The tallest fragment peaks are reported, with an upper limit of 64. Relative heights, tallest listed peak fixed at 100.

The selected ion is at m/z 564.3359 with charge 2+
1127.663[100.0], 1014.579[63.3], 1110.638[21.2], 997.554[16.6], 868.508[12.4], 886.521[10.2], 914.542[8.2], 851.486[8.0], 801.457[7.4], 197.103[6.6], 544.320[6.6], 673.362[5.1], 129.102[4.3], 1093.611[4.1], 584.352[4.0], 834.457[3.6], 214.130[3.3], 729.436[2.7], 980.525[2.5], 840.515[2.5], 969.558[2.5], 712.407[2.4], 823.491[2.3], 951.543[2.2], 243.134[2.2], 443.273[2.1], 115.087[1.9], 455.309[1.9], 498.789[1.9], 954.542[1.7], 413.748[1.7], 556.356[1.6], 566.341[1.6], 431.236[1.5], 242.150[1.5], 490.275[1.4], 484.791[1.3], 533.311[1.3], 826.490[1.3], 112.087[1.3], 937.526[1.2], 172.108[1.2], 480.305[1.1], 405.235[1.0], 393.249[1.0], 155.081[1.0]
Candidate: GRLKEQRQL - very high
PTMs: none
Calculated monoisotopic mass: 1126.6571 Da
Intensity explained: 54%
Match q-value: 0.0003
From protein: Early endosome antigen 1 (EEA1, Q15075)
Position in protein: 435-443
Protein's organism: Homo sapiens
Labelled peaks:
imm. R-NH3	112.087
b2-NH3	197.103
b2	214.130
y2-H2O	242.150
y2-NH3	243.134
b4	455.309
b8-NH3^2+	490.275
b8^2+	498.789
y4	544.320
a5	556.356
b5-H2O	566.341
b5	584.352
y5	673.362
b6	712.407
y6	801.457
a7	840.515
b7-NH3	851.486
b7	868.508
y7	914.542
parent	1127.663

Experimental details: Origin (species): Homo sapiens. Experimental condition: material: lung tumor tissue; clinical group: non-small cell lung carcinoma; extract: MHC class I immunoprecipitation (W6/32), eluted peptides. Take into account that no protease digestion was applied to these peptides. The peptides were measured on orbitrap.